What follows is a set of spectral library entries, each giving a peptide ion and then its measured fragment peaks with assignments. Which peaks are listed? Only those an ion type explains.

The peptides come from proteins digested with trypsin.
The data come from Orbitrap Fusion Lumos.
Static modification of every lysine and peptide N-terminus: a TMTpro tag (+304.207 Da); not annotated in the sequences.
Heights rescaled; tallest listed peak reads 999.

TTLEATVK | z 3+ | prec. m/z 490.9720
BEGIN PEAKS
451.319,"999" y1
749.436,"454" b4
620.393,"441" b3
507.309,"409" b2
550.388,"353" y2
820.472,"166" b5
489.298,"139" b2-H2O
903.510,"119" b6-H2O
406.262,"114" b1
651.435,"106" y3
305.214,"73" whole tag
592.396,"63" a3
602.386,"58" b3-H2O
275.698,"56" y2^2
721.441,"48" a4
722.471,"40" y4
704.459,"34" y4-H2O
921.517,"28" b6
533.323,"21" y7^2
END PEAKS
ID confidence: firm, 99%